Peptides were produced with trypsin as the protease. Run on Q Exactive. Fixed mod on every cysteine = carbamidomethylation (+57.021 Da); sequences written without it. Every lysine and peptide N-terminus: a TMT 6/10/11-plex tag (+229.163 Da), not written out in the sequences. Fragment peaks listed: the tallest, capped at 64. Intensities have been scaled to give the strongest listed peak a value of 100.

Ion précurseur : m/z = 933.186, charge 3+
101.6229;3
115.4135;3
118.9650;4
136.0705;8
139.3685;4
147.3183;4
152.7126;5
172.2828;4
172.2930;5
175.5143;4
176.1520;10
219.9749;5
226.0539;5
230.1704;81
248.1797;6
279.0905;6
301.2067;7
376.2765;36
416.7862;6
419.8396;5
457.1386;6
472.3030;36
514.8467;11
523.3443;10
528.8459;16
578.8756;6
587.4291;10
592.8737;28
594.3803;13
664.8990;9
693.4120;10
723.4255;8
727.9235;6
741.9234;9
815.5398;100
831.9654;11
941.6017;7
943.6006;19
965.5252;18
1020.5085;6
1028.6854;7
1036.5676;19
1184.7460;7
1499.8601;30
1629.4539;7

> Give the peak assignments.
815.5398 is b3+, 230.1704 is cleaved tag, 472.3030 is b4++, 376.2765 is y1+, 1499.8601 is b10+, 592.8737 is b6++, 1036.5676 is y8+, 943.6006 is b4+, 965.5252 is y7+, 528.8459 is b5++, 594.3803 is y3+, 831.9654 is b11++, 587.4291 is b1+, 523.3443 is y2+, 693.4120 is b9++, 741.9234 is b10-NH3++, 664.8990 is b8++, 723.4255 is y4+, 1184.7460 is b6+

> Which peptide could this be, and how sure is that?
KLDQIQSGGNYVAGGQEAFK
Match probability: 99%

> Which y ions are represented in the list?
y1, y2, y3, y4, y7 and y8.

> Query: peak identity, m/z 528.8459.
m/z 528.8459 is b5++: the first 5 residues (KLDQI), charge 2+.

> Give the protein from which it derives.
Doublecortin domain-containing protein 2 (DCDC2, Q9UHG0), residues 76 to 95.

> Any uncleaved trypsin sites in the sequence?
1, on the C-terminal side of K1.